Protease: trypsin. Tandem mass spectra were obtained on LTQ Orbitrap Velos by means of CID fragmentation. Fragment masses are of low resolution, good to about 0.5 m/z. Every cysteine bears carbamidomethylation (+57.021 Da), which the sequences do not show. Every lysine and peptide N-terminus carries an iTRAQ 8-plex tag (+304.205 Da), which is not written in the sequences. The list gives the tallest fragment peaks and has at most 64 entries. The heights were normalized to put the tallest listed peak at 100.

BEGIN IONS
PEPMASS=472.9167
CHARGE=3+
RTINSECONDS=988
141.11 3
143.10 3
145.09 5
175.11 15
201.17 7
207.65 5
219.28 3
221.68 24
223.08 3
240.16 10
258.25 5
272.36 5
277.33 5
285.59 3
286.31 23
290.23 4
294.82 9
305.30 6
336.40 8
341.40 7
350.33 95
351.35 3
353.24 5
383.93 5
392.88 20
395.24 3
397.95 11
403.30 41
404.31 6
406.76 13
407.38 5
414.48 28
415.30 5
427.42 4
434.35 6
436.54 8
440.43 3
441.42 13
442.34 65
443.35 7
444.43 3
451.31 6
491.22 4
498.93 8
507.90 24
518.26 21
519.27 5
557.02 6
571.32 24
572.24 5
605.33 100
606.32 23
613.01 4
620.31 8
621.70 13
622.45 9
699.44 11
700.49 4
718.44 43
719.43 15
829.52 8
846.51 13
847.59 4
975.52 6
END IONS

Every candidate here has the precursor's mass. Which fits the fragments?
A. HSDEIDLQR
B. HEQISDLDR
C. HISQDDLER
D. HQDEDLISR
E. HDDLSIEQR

B
Matched ions (b and y): 7 for A, 18 for B, 7 for C, 8 for D and 9 for E.

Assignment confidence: 0.99
Assigned peaks:
| m/z | ion |
|---|---|
| 175.11 | y1 |
| 221.68 | b1 2+ |
| 286.31 | b2 2+ |
| 290.23 | y2 |
| 350.33 | b3 2+ |
| 397.95 | b4-H2O 2+ |
| 403.30 | y3 |
| 404.31 | y3 isotope |
| 406.76 | b4 2+ |
| 441.42 | b5-H2O 2+ |
| 442.34 | b1 |
| 443.35 | b1 isotope |
| 498.93 | b6-H2O 2+ |
| 507.90 | b6 2+ |
| 518.26 | y4 |
| 519.27 | y4 isotope |
| 571.32 | b2 |
| 572.24 | b2 isotope |
| 605.33 | y5 |
| 606.32 | y5 isotope |
| 621.70 | b8 2+ |
| 699.44 | b3 |
| 700.49 | b3 isotope |
| 718.44 | y6 |
| 719.43 | y6 isotope |
| 846.51 | y7 |
| 847.59 | y7 isotope |
| 975.52 | y8 |